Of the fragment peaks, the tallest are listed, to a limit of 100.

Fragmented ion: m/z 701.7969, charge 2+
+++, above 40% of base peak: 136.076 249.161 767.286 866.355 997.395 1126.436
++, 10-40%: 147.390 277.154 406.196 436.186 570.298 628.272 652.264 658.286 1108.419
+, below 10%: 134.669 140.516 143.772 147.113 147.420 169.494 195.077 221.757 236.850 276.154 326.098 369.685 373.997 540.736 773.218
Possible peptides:
1. YLEMVDSEC[+57.0215]EK, 99%
Modified residues: carbamidomethylation on C9 | Elemental formula: C58H91N13O23S2 | Theoretical neutral mass: 1401.5792 Da | Share of listed intensity explained: 79% | Bond coverage: 8 of 10 | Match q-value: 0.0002 | From protein: Cap-specific mRNA (nucleoside-2'-O-)-methyltransferase 2 (LOC113493669, A0A7E5VGX0) | Organism: Trichoplusia ni | Precursor neutral mass: 1401.579 Da | Order not fixed by the main ion series: Y1-L2, S7-E8
Explained peaks: 136.076 = imm. Y, 147.113 = y1, 249.161 = a2, 276.154 = y2, 277.154 = b2, 406.196 = b3, 436.186 = y3, 652.264 = y5, 767.286 = y6, 866.355 = y7, 997.395 = y8, 1108.419 = y9-H2O, 1126.436 = y9

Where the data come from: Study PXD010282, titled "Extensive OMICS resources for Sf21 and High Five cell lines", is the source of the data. The study covers Spodoptera frugiperda and Trichoplusia ni. Recorded for this sample: strain: High Five; material: cells; extract: tryptic peptides, high pH reversed-phase prefractionated; method: MaxQuant Andromeda peak list, HCD FTMS. Proteolysis was carried out with trypsin. The peak lists were processed by MaxQuant, which moves fragments of known charge to their 1+ m/z.